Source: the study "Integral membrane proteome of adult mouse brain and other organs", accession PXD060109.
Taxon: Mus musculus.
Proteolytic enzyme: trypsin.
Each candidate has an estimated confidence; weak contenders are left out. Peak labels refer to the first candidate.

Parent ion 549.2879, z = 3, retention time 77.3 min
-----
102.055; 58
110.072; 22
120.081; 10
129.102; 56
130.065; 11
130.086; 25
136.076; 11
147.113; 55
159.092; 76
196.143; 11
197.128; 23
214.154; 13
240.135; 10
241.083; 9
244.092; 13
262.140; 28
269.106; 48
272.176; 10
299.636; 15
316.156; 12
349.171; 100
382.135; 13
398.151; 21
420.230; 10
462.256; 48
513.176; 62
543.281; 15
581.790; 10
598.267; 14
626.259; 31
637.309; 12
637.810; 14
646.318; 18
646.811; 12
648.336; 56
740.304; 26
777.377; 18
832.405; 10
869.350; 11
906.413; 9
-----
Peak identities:
147.113: y(1) +K
420.230: y(3) +C[+57.0215]I
581.790: y(9)(2+)
646.318: y(10)(2+) +E
129.102: y(1)-18
130.086: y(1)-17
637.309: y(10)-18(2+)
637.810: y(10)-17(2+)
214.154: a(2)
543.281: prec-18(3+)
102.055: E immonium
Peptide: QLLEENEEKLC[+57.0215]IK
Confidence in the match: probable, 90%
Close rivals: none
Mods: carbamidomethylation on C11; Calculated mass: 1644.8393 Da; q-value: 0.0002; Protein match: Inositol 1,4,5-trisphosphate-gated calcium channel ITPR1 (Itpr1, P11881)